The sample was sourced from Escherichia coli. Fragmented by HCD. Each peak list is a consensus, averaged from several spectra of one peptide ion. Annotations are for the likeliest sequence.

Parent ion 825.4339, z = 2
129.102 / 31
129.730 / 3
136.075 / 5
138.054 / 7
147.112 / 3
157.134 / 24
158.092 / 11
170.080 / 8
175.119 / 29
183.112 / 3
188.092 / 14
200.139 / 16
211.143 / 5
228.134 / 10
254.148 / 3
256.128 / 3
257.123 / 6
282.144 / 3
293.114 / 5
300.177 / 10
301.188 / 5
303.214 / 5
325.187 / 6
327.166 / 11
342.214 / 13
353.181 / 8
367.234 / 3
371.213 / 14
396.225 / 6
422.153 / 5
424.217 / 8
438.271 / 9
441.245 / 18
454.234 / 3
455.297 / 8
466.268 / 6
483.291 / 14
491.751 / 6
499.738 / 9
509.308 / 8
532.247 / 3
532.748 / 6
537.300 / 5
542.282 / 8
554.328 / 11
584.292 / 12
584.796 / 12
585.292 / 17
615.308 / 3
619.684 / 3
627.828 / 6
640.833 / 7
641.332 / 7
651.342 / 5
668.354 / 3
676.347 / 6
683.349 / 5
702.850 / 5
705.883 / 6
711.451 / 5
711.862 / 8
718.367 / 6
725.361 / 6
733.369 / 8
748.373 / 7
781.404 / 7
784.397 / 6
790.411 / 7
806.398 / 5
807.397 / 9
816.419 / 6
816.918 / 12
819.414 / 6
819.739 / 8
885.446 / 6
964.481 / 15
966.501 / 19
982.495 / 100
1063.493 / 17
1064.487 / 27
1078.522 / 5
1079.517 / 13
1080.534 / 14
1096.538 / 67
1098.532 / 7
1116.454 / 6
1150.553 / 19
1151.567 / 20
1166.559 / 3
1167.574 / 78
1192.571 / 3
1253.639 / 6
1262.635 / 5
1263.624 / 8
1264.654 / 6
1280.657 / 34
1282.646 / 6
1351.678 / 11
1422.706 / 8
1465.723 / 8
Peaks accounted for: 175.119 = y1 +R | 303.214 = y2 +K | 466.268 = y3 +Y | 982.495 = y8 | 491.751 = y8(2+) | 1096.538 = y9 +N | 1167.574 = y10 +A | 584.292 = y10(2+) | 1280.657 = y11 +L | 640.833 = y11(2+) | 1351.678 = y12 +A | 676.347 = y12(2+) | 1465.723 = y13 +N | 733.369 = y13(2+) | 483.291 = b5 | 554.328 = b6 +A | 781.404 = b8 +NP(ox) | 158.092 = y1-NH3 | 964.481 = y8-H2O | 1078.522 = y9-H2O | 1150.553 = y10-NH3 | 1262.635 = y11-H2O | 1263.624 = y11-NH3 | 282.144 = b3-NH3 | 353.181 = b4-NH3 | 537.300 = b6-NH3 | 651.342 = b7-NH3 | 966.501 = b10-NH3 | 1080.534 = b11-NH3 | 1166.559 = b12-H2O | 157.134 = a2 | 455.297 = a5 | 816.419 = precursor-H2O(2+) | 816.918 = precursor-NH3(2+) | 200.139 = internal IN-CO | 228.134 = internal IN | 136.075 = immonium Y | 584.796 = y10(2+) 13C | 585.292 = y10(2+) 13C2 | 641.332 = y11(2+) 13C | 1151.567 = y10-NH3 13C
Candidate peptides:
* AINALANP(ox)TTNSYKR [0.99]
Molecular formula: C70H116N22O24 | Monoisotopic mass: 1648.8533 Da | Protein: Glutamine synthetase (glnA, P0A9C5) | Protein positions: 308-322 | Protein's organism: Escherichia coli | Order not shown by the fragments: A1-I2, T9-S12